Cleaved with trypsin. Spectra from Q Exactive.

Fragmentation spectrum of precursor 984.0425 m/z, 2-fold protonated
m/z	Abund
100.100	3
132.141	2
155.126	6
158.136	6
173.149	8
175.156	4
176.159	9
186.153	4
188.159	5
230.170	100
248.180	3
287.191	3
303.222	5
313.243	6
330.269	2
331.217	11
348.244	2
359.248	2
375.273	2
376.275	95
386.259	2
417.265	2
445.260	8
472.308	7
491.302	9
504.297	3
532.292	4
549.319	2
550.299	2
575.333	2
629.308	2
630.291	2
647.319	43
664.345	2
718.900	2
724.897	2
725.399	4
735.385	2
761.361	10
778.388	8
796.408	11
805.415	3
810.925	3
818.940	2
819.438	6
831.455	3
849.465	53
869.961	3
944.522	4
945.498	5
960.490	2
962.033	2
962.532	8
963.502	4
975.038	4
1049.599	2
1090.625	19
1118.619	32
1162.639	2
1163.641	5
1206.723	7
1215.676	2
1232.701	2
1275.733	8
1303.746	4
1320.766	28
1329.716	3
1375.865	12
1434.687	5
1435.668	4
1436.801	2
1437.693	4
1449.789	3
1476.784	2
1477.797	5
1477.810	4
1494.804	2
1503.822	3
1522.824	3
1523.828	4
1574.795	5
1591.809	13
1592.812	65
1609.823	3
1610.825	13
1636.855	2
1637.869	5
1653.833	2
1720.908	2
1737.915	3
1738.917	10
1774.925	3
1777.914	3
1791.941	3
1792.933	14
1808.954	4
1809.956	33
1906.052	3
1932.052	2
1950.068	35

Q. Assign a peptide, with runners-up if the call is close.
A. {"(tmt)-TNSDNK(tmt)PNFDK(tmt)": 0.99}

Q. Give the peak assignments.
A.
  230.170 intact tag
  303.222 a(1)
  331.217 b(1)
  359.248 y(1)-NH3
  376.275 y(1)
  417.265 a(2)
  445.260 b(2)
  472.308 NK(tmt) internal
  491.302 y(2)
  504.297 a(3)
  532.292 b(3)
  629.308 b(4)-H2O
  630.291 b(4)-NH3
  647.319 b(4)
  735.385 y(4)-NH3
  761.361 b(5)
  796.408 b(10)++
  818.940 y(10)++
  831.455 y(5)-H2O
  849.465 y(5)
  975.038 precursor-H2O++
  1090.625 a(6)
  1118.619 b(6)
  1206.723 y(6)
  1215.676 b(7)
  1303.746 y(7)-NH3
  1320.766 y(7)
  1329.716 b(8)
  1476.784 b(9)
  1522.824 y(9)
  1523.828 y(9) iso1
  1574.795 b(10)-NH3
  1591.809 b(10)
  1636.855 y(10)

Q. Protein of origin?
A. Coagulase (QU38_14675, A0AA40JJW1), residues 270 to 280 (not unique: other genes encoding it, 4).